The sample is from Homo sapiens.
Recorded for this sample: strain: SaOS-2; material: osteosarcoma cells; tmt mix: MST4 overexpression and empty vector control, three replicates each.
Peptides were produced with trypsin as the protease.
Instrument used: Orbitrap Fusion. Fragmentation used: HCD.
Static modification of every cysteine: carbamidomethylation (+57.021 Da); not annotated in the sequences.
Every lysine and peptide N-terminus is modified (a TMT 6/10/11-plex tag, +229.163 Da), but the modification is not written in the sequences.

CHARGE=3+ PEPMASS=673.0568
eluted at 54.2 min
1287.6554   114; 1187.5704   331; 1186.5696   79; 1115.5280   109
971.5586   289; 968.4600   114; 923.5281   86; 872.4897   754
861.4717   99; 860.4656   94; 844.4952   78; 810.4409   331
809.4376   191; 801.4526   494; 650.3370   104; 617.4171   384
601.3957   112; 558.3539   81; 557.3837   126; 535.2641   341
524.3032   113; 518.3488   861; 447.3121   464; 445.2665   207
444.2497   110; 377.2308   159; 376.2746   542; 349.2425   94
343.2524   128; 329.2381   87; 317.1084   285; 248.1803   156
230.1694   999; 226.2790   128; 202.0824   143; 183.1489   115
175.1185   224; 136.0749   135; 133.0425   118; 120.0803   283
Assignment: LTIDEAVSNDLVAAK (99%)
PTMs: only the fixed ones
Elemental formula: C83[13C]8H155N19[15N]2O29
Theoretical neutral mass: 2016.1509 Da
Backbone bonds with an ion: 10 of 14
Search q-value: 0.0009
Protein match: Microtubule-actin cross-linking factor 1, isoforms 1/2/3/4/5 (MACF1, Q9UPN3)
Protein positions: 1827-1841
Neutral mass: 2016.149 Da
Residues whose order the peaks leave open: T2-I3, D4-E5, S8-D10
Peak labels:
mz,ion
230.1694,tag ion
518.3488,y3
872.4897,b6
376.2746,y1
801.4526,b5
447.3121,y2
617.4171,y4
971.5586,b7
317.1084,internal-SND
202.0824,internal-SN
343.2524,b1
557.3837,b3
1287.6554,b10
844.4952,a6